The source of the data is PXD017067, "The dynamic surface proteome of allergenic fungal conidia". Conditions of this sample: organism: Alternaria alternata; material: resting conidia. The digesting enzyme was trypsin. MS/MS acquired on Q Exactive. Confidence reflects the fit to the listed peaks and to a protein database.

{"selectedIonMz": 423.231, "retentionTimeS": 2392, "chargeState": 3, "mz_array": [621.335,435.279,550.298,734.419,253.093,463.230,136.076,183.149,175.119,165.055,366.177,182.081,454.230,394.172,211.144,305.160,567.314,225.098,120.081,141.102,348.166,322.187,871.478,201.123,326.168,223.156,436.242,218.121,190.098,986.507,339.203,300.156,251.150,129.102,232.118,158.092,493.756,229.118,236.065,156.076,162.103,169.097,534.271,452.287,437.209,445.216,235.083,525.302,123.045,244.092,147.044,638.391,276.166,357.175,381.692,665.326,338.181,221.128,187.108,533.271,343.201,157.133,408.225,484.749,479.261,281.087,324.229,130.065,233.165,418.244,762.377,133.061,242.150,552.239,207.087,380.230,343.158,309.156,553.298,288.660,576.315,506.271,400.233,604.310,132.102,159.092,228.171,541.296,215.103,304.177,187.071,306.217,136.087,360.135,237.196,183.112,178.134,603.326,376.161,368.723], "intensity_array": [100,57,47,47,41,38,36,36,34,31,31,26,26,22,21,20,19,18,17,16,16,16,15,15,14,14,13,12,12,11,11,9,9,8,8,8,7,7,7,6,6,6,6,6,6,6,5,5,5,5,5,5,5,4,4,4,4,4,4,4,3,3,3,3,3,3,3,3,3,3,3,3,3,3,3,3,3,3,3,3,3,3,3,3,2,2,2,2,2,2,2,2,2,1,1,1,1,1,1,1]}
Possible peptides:
1) APIDHIADIFR (prob. 60%)
2) APIDHLADLFR (prob. 20%)
3) APIDHLADIFR (prob. 20%)
Measured neutral mass: 1266.671 Da
Interpreted peaks (best match): 120.08: F immonium; 141.10: a2; 158.09: y1-NH3; 169.10: b2; 175.12: y1; 300.16: internal IAD; 304.18: y2-H2O; 305.16: y2-NH3; 322.19: y2; 326.17: internal PID; 366.18: internal IDH; 418.24: y3-NH3; 436.24: y7(2+); 463.23: internal PIDH; 479.26: internal IDHI; 484.75: y8-H2O(2+); 493.76: y8(2+); 506.27: a5; 533.27: y4-NH3; 534.27: b5; 541.30: y9-H2O(2+); 550.30: y4; 576.32: internal PIDHI; 603.33: y5-H2O; 604.31: y5-NH3; 621.34: y5; 734.42: y6; 871.48: y7; 986.51: y8